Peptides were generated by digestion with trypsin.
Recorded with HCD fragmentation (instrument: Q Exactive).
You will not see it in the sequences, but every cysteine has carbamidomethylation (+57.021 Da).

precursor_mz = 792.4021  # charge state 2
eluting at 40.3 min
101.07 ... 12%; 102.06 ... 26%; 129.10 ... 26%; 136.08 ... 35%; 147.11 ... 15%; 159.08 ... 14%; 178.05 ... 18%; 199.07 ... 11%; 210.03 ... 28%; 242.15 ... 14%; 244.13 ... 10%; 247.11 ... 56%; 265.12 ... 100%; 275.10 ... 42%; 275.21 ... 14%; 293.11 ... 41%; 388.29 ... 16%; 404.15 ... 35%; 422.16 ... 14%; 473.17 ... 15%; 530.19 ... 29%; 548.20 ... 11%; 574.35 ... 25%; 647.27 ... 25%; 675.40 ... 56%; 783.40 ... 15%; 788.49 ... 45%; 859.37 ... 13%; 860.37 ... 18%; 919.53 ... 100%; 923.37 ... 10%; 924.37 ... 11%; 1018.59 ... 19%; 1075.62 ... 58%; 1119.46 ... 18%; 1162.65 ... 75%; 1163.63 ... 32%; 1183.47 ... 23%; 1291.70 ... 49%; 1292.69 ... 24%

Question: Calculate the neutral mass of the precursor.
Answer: 1582.790 Da, from (m/z − 1.00728) × 2.

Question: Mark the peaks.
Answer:
ion	m/z
y1 +K	147.11
y2 +K	275.21
y3 +L	388.29
y5 +GE	574.35
y6 +T	675.40
y7 +L	788.49
y8 +M	919.53
y9 +V	1018.59
y10 +G	1075.62
y11 +S	1162.65
b2 +EY	293.11
b3 +E	422.16
y1-H2O	129.10
b2-H2O	275.10
b3-H2O	404.15
b5-H2O	548.20
b6-H2O	647.27
a1	102.06
a2	265.12
prec-H2O 2+	783.40
int. TG	159.08
int. SGV	244.13
imm. Y	136.08

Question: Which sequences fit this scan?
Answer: EYESGVMLTGELKK (confidence 99%)

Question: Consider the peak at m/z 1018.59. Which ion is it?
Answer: Peak at m/z 1018.59, assigned y9: the last 9 residues (VMLTGELKK), charge 1+.

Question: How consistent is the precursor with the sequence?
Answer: The theoretical m/z is 792.4029, which gives an error of -1.0 ppm.

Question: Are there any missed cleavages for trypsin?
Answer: 1; cleavage was missed after K13.